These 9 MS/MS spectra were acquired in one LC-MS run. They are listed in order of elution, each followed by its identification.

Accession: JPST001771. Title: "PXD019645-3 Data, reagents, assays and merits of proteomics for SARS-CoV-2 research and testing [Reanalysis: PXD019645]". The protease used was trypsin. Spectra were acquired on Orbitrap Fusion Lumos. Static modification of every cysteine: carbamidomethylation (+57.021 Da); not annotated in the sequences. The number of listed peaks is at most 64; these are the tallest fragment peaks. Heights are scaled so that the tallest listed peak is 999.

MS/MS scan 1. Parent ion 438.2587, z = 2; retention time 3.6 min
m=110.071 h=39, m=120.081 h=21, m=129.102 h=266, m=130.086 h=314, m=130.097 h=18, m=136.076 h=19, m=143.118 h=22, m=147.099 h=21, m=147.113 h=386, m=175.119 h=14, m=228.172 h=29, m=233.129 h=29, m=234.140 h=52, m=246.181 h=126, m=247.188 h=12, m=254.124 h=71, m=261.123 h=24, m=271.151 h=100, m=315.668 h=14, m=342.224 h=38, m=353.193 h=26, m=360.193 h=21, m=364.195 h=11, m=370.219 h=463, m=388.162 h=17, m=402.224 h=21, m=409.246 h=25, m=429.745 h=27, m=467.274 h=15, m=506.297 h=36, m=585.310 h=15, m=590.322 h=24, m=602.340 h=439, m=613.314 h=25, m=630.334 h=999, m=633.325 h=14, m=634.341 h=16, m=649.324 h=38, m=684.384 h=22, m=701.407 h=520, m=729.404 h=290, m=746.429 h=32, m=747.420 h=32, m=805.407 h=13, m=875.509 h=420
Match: NRVPYVK 99%
Mods: none
Precursor error: +0.4 ppm
Bond coverage: 5 of 6
Measured neutral mass: 874.503 Da
Ion assignments:
| m/z | ion |
|---|---|
| 630.334 | b5 |
| 701.407 | a6 |
| 370.219 | b3 |
| 602.340 | a5 |
| 875.509 | precursor |
| 147.113 | y1 |
| 130.086 | y1-NH3 |
| 729.404 | b6 |
| 129.102 | y1-H2O |
| 246.181 | y2 |
| 271.151 | b2 |
| 254.124 | b2-NH3 |
| 234.140 | b4 2+ |
| 342.224 | a3 |
| 506.297 | y4 |
| 233.129 | int. PY-CO |
| 228.172 | y2-H2O |
| 429.745 | precursor-NH3 2+ |
| 353.193 | b3-NH3 |
| 613.314 | b5-NH3 |
| 409.246 | y3 |
| 261.123 | int. PY |
| 360.193 | int. VPY |
| 136.076 | imm(Y) |
| 467.274 | b4 |
| 315.668 | b5 2+ |

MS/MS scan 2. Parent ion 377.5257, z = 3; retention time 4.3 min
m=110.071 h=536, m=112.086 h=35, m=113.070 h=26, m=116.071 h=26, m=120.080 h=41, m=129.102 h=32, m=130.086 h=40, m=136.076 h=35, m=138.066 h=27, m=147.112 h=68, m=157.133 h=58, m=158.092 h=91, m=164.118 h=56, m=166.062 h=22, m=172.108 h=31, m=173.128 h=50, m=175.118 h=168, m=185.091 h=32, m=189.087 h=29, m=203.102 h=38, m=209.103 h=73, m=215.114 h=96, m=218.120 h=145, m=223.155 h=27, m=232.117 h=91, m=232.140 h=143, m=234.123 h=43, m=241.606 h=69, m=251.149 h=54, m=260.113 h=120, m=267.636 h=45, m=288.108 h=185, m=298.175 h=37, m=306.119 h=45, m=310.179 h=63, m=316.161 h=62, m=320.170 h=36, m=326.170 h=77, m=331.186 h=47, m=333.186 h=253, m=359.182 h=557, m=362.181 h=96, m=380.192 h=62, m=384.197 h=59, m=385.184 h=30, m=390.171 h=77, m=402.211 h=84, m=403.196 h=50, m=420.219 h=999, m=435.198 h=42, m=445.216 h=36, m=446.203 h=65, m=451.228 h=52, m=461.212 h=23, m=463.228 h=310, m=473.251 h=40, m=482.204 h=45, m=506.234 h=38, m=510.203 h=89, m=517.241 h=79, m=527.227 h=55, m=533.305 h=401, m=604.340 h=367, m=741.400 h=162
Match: M[Oxidation]ELHALSTGR 99%
Mods: oxidation on M1
Precursor error: +0.2 ppm
Bond coverage: 7 of 9
Measured neutral mass: 1129.555 Da
Ion assignments:
| m/z | ion |
|---|---|
| 420.219 | y4 |
| 110.071 | imm(H) |
| 533.305 | y5 |
| 604.340 | y6 |
| 463.228 | b4-CH4SO |
| 333.186 | y3 |
| 175.118 | y1 |
| 741.400 | y7 |
| 232.140 | y2 |
| 215.114 | y2-NH3 |
| 362.181 | int. ELH-H2O |
| 158.092 | y1-NH3 |
| 402.211 | y4-H2O |
| 326.170 | b3-CH4SO |
| 390.171 | b3 |
| 209.103 | int. HA |
| 316.161 | y3-NH3 |
| 380.192 | int. ELH |
| 527.227 | b4 |
| 251.149 | int. LH |
| 451.228 | int. ELHA |
| 403.196 | y4-NH3 |
| 112.086 | imm(R-NH3) |
| 189.087 | int. ST |
| 223.155 | int. LH-CO |

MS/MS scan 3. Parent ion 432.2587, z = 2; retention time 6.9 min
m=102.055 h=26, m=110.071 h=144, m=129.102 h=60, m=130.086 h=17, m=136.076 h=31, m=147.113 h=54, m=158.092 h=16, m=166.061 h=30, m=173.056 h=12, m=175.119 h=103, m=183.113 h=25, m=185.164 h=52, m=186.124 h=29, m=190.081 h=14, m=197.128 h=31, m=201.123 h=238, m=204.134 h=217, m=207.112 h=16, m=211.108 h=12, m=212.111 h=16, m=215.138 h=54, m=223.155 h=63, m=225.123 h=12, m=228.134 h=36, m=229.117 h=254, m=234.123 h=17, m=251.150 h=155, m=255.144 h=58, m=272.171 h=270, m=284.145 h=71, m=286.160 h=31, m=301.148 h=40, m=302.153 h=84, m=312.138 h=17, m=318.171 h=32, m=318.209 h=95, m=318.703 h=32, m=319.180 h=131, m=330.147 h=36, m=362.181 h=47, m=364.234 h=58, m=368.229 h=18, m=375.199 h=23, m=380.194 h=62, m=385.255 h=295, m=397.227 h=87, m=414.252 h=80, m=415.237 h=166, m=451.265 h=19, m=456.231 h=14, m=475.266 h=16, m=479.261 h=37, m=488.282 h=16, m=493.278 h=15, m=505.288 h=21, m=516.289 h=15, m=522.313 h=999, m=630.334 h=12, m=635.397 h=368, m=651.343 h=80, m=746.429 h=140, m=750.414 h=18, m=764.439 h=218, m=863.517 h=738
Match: VEIHLPR 99%
Mods: none
Precursor error: +0.4 ppm
Bond coverage: 6 of 6
Measured neutral mass: 862.503 Da
Ion assignments:
| m/z | ion |
|---|---|
| 522.313 | y4 |
| 635.397 | y5 |
| 385.255 | y3 |
| 272.171 | y2 |
| 229.117 | b2 |
| 201.123 | a2 |
| 764.439 | y6 |
| 251.150 | int. IH |
| 110.071 | imm(H) |
| 746.429 | y6-H2O |
| 175.119 | y1 |
| 223.155 | int. IH-CO |
| 380.194 | int. EIH |
| 255.144 | y2-NH3 |
| 364.234 | int. IHL |
| 362.181 | int. EIH-H2O |
| 479.261 | b4 |
| 102.055 | imm(E) |
| 505.288 | y4-NH3 |
| 451.265 | a4 |
| 368.229 | y3-NH3 |
| 158.092 | y1-NH3 |
| 493.278 | int. EIHL |
| 211.108 | b2-H2O |

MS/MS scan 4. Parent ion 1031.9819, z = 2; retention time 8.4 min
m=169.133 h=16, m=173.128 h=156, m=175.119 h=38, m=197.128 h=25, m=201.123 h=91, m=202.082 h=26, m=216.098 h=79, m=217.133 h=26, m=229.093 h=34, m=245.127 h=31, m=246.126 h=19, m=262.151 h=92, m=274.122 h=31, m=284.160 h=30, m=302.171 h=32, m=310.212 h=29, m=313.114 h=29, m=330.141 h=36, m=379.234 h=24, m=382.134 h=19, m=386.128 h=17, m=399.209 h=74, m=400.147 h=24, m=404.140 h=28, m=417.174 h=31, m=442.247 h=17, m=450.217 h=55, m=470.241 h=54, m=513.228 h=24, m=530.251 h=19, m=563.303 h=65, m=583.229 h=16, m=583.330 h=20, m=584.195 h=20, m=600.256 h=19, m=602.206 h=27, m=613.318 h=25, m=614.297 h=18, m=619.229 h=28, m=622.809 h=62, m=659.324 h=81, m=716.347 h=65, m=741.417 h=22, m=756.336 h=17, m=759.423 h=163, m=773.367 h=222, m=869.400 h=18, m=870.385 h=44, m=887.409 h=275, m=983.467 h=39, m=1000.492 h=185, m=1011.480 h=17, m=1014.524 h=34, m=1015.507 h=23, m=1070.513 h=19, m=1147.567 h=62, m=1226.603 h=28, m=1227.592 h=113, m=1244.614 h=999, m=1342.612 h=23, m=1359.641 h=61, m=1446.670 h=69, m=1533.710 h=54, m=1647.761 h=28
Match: SITNNSSDPFLNGGPYHSR 99%
Mods: none
Precursor error: -0.6 ppm
Bond coverage: 16 of 18
Measured neutral mass: 2061.949 Da
Ion assignments:
| m/z | ion |
|---|---|
| 1244.614 | y11 |
| 887.409 | y8 |
| 773.367 | y7 |
| 1000.492 | y9 |
| 173.128 | a2 |
| 1227.592 | y11-NH3 |
| 262.151 | y2 |
| 201.123 | b2 |
| 659.324 | y5 |
| 216.098 | int. TN |
| 399.209 | y3 |
| 1446.670 | y13 |
| 716.347 | y6 |
| 622.809 | y11 2+ |
| 1147.567 | y10 |
| 1359.641 | y12 |
| 1533.710 | y14 |
| 870.385 | y8-NH3 |
| 983.467 | y9-NH3 |
| 175.119 | y1 |
| 330.141 | int. TNN |
| 229.093 | int. NN |
| 302.171 | b3 |
| 245.127 | y2-NH3 |
| 417.174 | int. TNNS |
| 284.160 | b3-H2O |
| 1647.761 | y15 |
| 404.140 | int. NSSD |
| 1226.603 | y11-H2O |
| 202.082 | int. NS |
| 513.228 | b5-NH3 |
| 1342.612 | y12-NH3 |
| 530.251 | b5 |
| 600.256 | b6-NH3 |
| 869.400 | y8-H2O |
| 614.297 | y11-NH3 2+ |
| 756.336 | y7-NH3 |

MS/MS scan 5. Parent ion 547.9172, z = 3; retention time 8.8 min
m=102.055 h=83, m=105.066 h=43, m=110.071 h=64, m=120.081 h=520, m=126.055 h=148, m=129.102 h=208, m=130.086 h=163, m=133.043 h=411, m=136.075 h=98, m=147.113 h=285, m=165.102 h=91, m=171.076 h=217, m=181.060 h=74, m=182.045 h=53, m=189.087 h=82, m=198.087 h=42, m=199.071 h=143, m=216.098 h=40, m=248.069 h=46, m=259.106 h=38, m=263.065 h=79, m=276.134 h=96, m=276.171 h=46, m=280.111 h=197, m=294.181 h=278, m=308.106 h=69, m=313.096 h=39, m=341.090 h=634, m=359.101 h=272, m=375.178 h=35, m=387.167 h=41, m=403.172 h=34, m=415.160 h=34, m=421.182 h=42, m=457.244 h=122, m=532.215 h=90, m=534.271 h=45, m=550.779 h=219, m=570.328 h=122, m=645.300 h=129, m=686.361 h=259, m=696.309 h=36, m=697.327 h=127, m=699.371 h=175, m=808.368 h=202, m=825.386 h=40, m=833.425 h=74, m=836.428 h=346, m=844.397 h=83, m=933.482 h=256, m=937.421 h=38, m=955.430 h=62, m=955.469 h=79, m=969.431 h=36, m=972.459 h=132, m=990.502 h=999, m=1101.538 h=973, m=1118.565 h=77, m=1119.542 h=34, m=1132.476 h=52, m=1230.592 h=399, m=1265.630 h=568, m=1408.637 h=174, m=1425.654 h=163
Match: ESCFQGPHELYFK 99%
Mods: only the fixed ones
Precursor error: +0.3 ppm
Bond coverage: 11 of 12
Measured neutral mass: 1640.730 Da
Ion assignments:
| m/z | ion |
|---|---|
| 990.502 | y8 |
| 1101.538 | y9-NH3 |
| 1265.630 | y10 |
| 120.081 | imm(F) |
| 133.043 | imm(C(cam)) |
| 836.428 | y6 |
| 147.113 | y1 |
| 294.181 | y2 |
| 359.101 | b3-H2O |
| 933.482 | y7 |
| 550.779 | y9-H2O 2+ |
| 129.102 | y1-H2O |
| 280.111 | int. CF-CO |
| 699.371 | y5 |
| 1408.637 | y11-NH3 |
| 1425.654 | y11 |
| 130.086 | y1-NH3 |
| 199.071 | b2-H2O |
| 570.328 | y4 |
| 457.244 | y3 |
| 136.075 | imm(Y) |
| 276.134 | int. FQ |
| 102.055 | a1 |
| 189.087 | a2 |
| 1118.565 | y9 |
| 308.106 | int. CF |
| 110.071 | imm(H) |
| 276.171 | y2-H2O |
| 248.069 | int. SC |
| 421.182 | int. GPHE |

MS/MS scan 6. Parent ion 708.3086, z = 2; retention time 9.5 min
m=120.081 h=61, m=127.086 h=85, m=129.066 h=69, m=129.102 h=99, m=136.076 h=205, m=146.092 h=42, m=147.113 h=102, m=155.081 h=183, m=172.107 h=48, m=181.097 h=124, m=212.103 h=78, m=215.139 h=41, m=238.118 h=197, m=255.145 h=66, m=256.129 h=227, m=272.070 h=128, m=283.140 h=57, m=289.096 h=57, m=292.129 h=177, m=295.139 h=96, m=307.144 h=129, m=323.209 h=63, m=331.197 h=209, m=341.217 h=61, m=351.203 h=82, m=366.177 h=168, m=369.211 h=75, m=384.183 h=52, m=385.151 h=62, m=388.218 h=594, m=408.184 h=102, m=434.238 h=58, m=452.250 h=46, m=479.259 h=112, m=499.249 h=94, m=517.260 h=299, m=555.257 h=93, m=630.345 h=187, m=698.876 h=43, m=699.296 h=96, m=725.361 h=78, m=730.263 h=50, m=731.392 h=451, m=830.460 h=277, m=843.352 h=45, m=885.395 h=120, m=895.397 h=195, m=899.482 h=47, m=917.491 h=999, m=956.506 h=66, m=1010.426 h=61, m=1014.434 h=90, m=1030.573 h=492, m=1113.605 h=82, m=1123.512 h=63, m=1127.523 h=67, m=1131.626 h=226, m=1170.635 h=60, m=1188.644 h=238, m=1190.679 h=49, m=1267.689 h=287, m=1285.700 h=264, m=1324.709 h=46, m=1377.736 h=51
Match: QCLECGLFTCK 90%
Mods: only the fixed ones
Precursor error: -1.2 ppm
Bond coverage: 7 of 10
Measured neutral mass: 1414.603 Da
Ion assignments:
| m/z | ion |
|---|---|
| 307.144 | y2 |
| 272.070 | b2-NH3 |
| 885.395 | y7 |
| 147.113 | y1 |
| 129.102 | y1-H2O |
| 699.296 | precursor-H2O 2+ |
| 555.257 | y4 |
| 1014.434 | y8 |
| 725.361 | y6 |
| 1127.523 | y9 |
| 385.151 | b3-NH3 |
| 120.081 | imm(F) |
| 289.096 | b2 |
| 730.263 | b6-H2O |
| 843.352 | b7-H2O |

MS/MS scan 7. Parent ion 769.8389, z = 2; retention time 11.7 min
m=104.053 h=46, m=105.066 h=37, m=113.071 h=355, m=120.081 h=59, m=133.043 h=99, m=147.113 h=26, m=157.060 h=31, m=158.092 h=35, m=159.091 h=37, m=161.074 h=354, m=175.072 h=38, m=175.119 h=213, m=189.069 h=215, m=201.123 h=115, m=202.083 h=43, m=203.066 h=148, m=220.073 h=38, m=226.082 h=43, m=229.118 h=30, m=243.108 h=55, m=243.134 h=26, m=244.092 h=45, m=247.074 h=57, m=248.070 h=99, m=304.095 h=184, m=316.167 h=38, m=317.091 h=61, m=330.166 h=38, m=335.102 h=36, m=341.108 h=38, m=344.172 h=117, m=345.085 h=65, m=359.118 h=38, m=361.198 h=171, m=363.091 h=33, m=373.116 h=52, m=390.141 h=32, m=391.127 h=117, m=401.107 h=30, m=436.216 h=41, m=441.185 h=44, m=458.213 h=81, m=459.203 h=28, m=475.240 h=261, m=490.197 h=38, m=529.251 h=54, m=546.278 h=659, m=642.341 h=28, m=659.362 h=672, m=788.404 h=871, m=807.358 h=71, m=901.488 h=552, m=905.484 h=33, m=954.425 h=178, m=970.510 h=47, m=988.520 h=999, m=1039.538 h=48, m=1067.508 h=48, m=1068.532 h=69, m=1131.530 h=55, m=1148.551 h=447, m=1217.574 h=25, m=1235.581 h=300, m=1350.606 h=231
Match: GMDSCSLEIANWR 99%
Mods: only the fixed ones
Precursor error: -1.4 ppm
Bond coverage: 11 of 12
Measured neutral mass: 1537.663 Da
Ion assignments:
| m/z | ion |
|---|---|
| 988.520 | y8 |
| 788.404 | y6 |
| 659.362 | y5 |
| 546.278 | y4 |
| 901.488 | y7 |
| 1148.551 | y9 |
| 161.074 | a2 |
| 1235.581 | y10 |
| 475.240 | y3 |
| 1350.606 | y11 |
| 189.069 | b2 |
| 175.119 | y1 |
| 304.095 | b3 |
| 361.198 | y2 |
| 203.066 | int. DS |
| 391.127 | b4 |
| 344.172 | y2-NH3 |
| 201.123 | int. SL |
| 248.070 | int. SC |
| 133.043 | imm(C(cam)) |
| 458.213 | y3-NH3 |
| 317.091 | int. SCS-H2O |
| 247.074 | int. MD |
| 1131.530 | y9-NH3 |
| 529.251 | y4-NH3 |
| 373.116 | b4-H2O |
| 970.510 | y8-H2O |
| 104.053 | imm(M) |
| 175.072 | int. DS-CO |
| 220.073 | int. SC-CO |
| 330.166 | int. SLE |
| 490.197 | int. CSLE |
| 159.091 | imm(W) |
| 335.102 | int. SCS |
| 158.092 | y1-NH3 |
| 642.341 | y5-NH3 |
| 243.134 | int. LE |
| 1217.574 | y10-H2O |

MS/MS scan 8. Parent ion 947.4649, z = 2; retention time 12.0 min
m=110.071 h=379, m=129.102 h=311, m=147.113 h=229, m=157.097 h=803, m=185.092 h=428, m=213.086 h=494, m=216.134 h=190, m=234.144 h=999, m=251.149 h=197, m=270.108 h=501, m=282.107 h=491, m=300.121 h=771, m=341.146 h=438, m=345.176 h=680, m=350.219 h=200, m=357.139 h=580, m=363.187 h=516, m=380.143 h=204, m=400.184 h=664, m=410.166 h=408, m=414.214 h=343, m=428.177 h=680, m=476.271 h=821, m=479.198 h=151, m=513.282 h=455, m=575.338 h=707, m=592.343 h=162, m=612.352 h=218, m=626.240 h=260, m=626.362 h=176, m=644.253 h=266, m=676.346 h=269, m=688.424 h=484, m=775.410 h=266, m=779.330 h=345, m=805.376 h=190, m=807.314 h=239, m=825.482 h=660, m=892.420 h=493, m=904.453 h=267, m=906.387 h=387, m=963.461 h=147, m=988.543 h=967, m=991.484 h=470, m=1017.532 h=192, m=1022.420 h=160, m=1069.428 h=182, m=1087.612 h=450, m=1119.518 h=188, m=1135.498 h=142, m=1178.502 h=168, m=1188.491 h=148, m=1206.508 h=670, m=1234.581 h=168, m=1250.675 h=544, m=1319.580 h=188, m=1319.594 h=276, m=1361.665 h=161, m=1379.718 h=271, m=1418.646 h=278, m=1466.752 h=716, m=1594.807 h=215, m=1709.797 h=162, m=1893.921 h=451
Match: SPDGASEYVYHLVIESK 99%
Mods: none
Precursor error: -0.2 ppm
Bond coverage: 15 of 16
Measured neutral mass: 1892.915 Da
Ion assignments:
| m/z | ion |
|---|---|
| 234.144 | y2 |
| 988.543 | y8 |
| 476.271 | y4 |
| 157.097 | a2 |
| 300.121 | b3 |
| 1466.752 | y12 |
| 575.338 | y5 |
| 345.176 | y3-H2O |
| 428.177 | b5 |
| 1206.508 | b11 |
| 400.184 | a5 |
| 825.482 | y7 |
| 357.139 | b4 |
| 1250.675 | y10 |
| 363.187 | y3 |
| 270.108 | int. PDG |
| 213.086 | int. PD |
| 282.107 | b3-H2O |
| 688.424 | y6 |
| 513.282 | int. VYHL |
| 1893.921 | precursor |
| 1087.612 | y9 |
| 341.146 | int. PDGA |
| 185.092 | b2 |
| 410.166 | b5-H2O |
| 906.387 | b9 |
| 110.071 | imm(H) |
| 414.214 | int. YHL |
| 129.102 | y1-H2O |
| 1418.646 | b13 |
| 1319.594 | b12 |
| 1379.718 | y11 |
| 644.253 | b7 |
| 626.240 | b7-H2O |
| 807.314 | b8 |
| 147.113 | y1 |
| 1594.807 | y14 |
| 380.143 | int. SEY |
| 350.219 | int. HLV |
| 251.149 | int. HL |
| 216.134 | y2-H2O |
| 1178.502 | a11 |
| 1188.491 | b11-H2O |

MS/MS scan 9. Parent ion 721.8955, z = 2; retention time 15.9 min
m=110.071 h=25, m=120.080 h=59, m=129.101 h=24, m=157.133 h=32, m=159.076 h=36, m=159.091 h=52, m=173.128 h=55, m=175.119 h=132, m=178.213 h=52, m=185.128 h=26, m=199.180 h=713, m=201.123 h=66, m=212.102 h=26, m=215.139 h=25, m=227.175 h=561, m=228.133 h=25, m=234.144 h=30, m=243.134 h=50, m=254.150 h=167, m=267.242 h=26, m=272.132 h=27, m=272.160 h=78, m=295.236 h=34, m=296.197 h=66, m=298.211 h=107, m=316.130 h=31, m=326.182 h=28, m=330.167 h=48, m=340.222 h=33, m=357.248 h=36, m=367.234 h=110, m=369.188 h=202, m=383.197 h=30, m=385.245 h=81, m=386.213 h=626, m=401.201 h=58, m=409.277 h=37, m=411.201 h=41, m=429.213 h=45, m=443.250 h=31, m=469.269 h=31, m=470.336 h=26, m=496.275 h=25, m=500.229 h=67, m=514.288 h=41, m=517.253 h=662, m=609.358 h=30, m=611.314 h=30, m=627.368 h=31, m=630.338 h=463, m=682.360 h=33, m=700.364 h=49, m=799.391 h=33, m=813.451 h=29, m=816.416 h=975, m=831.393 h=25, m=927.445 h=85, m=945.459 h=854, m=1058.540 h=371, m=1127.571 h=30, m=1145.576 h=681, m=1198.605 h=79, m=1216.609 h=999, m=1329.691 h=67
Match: LLASLEWLMPNR 99%
Mods: none
Precursor error: +0.9 ppm
Bond coverage: 10 of 11
Measured neutral mass: 1441.776 Da
Ion assignments:
| m/z | ion |
|---|---|
| 1216.609 | y10 |
| 816.416 | y6 |
| 945.459 | y7 |
| 199.180 | a2 |
| 1145.576 | y9 |
| 517.253 | y4 |
| 386.213 | y3 |
| 227.175 | b2 |
| 630.338 | y5 |
| 1058.540 | y8 |
| 369.188 | y3-NH3 |
| 254.150 | int. LAS-H2O |
| 175.119 | y1 |
| 367.234 | b4-H2O |
| 298.211 | b3 |
| 927.445 | y7-H2O |
| 385.245 | b4 |
| 1198.605 | y10-H2O |
| 272.160 | int. LAS |
| 500.229 | y4-NH3 |
| 1329.691 | y11 |
| 201.123 | int. SL |
| 401.201 | int. ASLE |
| 173.128 | int. SL-CO |
| 159.091 | imm(W) |
| 243.134 | int. LE |
| 330.167 | int. SLE |
| 429.213 | int. LEW |
| 411.201 | int. LEW-H2O |
| 357.248 | a4 |
| 159.076 | int. AS |
| 799.391 | y6-NH3 |
| 157.133 | int. LA-CO |
| 316.130 | int. EW |
| 627.368 | b6 |
| 1127.571 | y9-H2O |
| 609.358 | b6-H2O |
| 813.451 | b7 |
| 272.132 | y2-NH3 |
| 212.102 | int. PN |
| 185.128 | int. LA |
| 215.139 | int. LE-CO |